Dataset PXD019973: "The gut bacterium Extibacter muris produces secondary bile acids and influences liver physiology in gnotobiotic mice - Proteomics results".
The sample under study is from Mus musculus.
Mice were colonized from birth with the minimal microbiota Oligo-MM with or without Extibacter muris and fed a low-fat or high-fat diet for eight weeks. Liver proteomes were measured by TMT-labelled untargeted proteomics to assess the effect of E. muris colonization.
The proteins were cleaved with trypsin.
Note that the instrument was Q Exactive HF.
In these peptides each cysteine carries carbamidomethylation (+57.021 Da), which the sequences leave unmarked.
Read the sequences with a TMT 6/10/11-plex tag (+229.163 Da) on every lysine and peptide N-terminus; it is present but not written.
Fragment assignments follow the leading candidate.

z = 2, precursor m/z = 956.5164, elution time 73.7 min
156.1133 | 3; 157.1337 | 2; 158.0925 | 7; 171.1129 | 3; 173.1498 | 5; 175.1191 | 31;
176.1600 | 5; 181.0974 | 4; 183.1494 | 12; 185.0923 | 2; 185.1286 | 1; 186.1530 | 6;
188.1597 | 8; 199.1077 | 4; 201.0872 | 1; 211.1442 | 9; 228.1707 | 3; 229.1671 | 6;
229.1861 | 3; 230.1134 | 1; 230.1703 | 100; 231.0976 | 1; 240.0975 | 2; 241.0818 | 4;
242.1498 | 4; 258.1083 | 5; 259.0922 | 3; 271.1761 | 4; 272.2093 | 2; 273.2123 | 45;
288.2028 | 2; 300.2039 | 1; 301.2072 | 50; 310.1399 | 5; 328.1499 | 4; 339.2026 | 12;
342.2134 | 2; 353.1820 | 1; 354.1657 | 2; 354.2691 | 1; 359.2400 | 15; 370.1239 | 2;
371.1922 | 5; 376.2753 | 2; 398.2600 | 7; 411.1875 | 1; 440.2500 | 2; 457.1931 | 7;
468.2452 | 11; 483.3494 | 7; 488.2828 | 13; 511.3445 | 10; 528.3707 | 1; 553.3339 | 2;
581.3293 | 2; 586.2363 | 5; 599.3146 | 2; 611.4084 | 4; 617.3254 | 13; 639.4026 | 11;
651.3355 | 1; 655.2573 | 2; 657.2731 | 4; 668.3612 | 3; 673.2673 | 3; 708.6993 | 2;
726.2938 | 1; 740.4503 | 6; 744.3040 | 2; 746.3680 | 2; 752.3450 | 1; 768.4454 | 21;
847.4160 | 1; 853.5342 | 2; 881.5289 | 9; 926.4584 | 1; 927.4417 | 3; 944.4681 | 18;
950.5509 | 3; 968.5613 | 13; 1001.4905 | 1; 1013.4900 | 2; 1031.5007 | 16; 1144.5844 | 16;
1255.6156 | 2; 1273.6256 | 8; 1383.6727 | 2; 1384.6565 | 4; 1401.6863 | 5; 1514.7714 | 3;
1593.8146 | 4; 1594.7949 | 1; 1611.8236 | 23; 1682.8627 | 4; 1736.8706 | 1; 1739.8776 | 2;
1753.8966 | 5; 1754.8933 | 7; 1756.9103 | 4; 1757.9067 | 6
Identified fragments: {"y1": 175.12, "y2": 288.20, "y3": 359.24, "y4": 488.28, "y5": 617.33, "y6": 746.37, "y7": 847.42, "y8": 944.47, "y9": 1031.50, "y10": 1144.58, "y11": 1273.63, "y12": 1401.69, "y13": 1514.77, "y14": 1611.82, "b1": 301.21, "b2": 398.26, "b3": 511.34, "b4": 639.40, "b5": 768.45, "b6": 881.53, "b7": 968.56, "y1-17": 158.09, "y2-17": 271.18, "y3-17": 342.21, "y5-18": 599.31, "y8-18": 926.46, "y8-17": 927.44, "y9-18": 1013.49, "y11-18": 1255.62, "y12-18": 1383.67, "y12-17": 1384.66, "y14-18": 1593.81, "y14-17": 1594.79, "b7-18": 950.55, "a1": 273.21, "a3": 483.35, "a4": 611.41, "a5": 740.45, "a6": 853.53, "int AL-28": 157.13, "int PT-28": 171.11, "int PT-18": 181.10, "int PL-28": 183.15, "int SP": 185.09, "int AL": 185.13, "int PT": 199.11, "int EA": 201.09, "int PL": 211.14, "int QE-28": 230.11, "int TE": 231.10, "int QE-18": 240.10, "int EE-18": 241.08, "int LQ": 242.15, "int QE": 258.11, "int EE": 259.09, "int PTE-18": 310.14, "int PTE": 328.15, "int PLQ": 339.20, "int LQE-18": 353.18, "int LQE": 371.19, "int PTEE": 457.19, "int PLQE": 468.25, "int PLQEL": 581.33, "int PTEEE": 586.24, "int PTEEEA": 657.27, "int PLQELS": 668.36, "whole tag": 230.17}
Putative peptide: APLQELSPTEEEALR (0.99)
Elemental formula: C80[13C]4H139N20[15N]O29; Theoretical neutral mass: 1911.0152 Da; Intensity explained: 86%; Bond coverage: 14 of 14; Source protein: 4-hydroxy-2-oxoglutarate aldolase, mitochondrial (Hoga1, Q9DCU9); Location: 298-312; Taxon: Mus musculus; Precursor neutral mass: 1911.018 Da; Order not fixed by the main ion series: none